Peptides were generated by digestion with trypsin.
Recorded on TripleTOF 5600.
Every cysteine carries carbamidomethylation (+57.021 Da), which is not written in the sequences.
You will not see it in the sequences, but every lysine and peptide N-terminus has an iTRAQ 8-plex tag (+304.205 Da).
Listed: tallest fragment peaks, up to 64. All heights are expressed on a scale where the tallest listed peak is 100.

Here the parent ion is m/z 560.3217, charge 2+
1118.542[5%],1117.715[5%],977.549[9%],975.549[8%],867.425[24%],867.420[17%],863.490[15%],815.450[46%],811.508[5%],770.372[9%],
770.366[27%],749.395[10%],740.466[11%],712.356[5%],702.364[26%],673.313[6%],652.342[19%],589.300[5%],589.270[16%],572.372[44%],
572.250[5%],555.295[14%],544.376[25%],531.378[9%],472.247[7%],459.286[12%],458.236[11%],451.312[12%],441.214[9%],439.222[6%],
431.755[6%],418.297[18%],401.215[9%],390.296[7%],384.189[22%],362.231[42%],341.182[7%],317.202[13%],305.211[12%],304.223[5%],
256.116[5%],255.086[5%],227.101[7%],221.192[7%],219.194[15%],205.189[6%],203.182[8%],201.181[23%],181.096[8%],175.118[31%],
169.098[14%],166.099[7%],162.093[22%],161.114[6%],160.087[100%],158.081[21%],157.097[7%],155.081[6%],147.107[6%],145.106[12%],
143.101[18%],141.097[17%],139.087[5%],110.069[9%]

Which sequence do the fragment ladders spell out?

The precursor ion at m/z 560.3217 carries charge 2+, so its neutral mass is 1118.629 Da.

We read the y series from the C-terminus, starting from water plus a proton (19.018):
y1 175.118: +156.100 = R
y3 401.215: +226.097 = maybe E + P; order not shown
y4 458.236: +57.021 = G
y5 589.270: +131.034 = M
y6 702.364: +113.094 = L/I
End of the y ladder to MH+: 417.27 = L/I with the terminal +304.21

In the b series, reading runs from the N-terminus and begins at a proton (1.007):
b1 418.297: +417.290 = L/I with the terminal +304.21
b2 531.378: +113.081 = L/I

What the steps support is LLMG[226.097]R; they leave the rest open. Each L may be isoleucine.

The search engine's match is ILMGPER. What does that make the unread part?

226.097 = PE (calculated 226.095)
Calculated mass 1118.642 Da; observed 1118.629 Da.

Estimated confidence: fairly confident
Peak identities: y1 (175.118) | y6 (702.364) | y3-17 (384.189) | b1 (418.297) | y5 (589.270) | cleaved tag (305.211) | y4 (458.236) | y3 (401.215) | y4-17 (441.214) | b2 (531.378) | a1 (390.296) | y5-17 (572.250)